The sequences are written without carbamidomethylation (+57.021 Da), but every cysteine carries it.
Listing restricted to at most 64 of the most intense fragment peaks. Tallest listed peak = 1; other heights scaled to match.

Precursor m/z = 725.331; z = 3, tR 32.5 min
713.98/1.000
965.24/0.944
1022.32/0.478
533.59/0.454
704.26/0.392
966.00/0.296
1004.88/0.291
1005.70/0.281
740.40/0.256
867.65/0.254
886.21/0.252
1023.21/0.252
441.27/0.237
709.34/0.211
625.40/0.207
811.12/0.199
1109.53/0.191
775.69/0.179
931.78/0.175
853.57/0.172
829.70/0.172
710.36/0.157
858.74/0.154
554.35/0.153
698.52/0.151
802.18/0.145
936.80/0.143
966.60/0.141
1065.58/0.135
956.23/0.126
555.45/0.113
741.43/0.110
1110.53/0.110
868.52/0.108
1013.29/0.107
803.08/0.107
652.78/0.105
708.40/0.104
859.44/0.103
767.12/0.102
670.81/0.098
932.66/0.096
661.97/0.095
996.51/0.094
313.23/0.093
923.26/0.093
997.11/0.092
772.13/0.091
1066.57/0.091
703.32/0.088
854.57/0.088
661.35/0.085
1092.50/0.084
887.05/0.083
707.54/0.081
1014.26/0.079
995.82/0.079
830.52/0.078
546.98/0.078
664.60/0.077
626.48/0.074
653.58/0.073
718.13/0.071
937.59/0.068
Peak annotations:
* 313.23 = y2 or y5 2+
* 441.27 = y3
* 533.59 = y9 2+
* 554.35 = y4
* 625.40 = y5
* 626.48 = y5 13C
* 661.35 = b12 2+
* 703.32 = y12 2+
* 718.13 = b13 2+
* 740.40 = y6
* 741.43 = y6 13C
* 772.13 = y13 2+
* 775.69 = b14 2+
* 811.12 = b15 2+
* 829.70 = y14 2+
* 853.57 = y7
* 854.57 = y7 13C
* 867.65 = b16 2+
* 886.21 = y15 2+
* 931.78 = b17 2+
* 936.80 = y16 2+
* 965.24 = y17 2+
* 1022.32 = y18 2+
* 1065.58 = y9
* 1066.57 = y9 13C
* 1109.53 = b10
* 1110.53 = b10 13C
Peptide: MNGTLDHPDQPDLDAIKM[Oxidation]F, probability 99%
PTMs: oxidation on M18; Theoretical neutral mass: 2172.9820 Da; Share of listed intensity explained: 49%; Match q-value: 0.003; Protein match: CUGBP Elav-like family member 1 (CELF1, Q92879); Location: 1-19; Neutral mass: 2172.971 Da; Order not fixed by the main ion series: P8-Q10, P11-D12, M18-F19

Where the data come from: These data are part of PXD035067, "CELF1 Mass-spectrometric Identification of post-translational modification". Source organism: Homo sapiens. Cleavage enzyme: trypsin. Tandem mass spectra were obtained on Orbitrap Fusion Lumos by means of CID fragmentation. Fragment masses are of low resolution, good to about 0.5 m/z.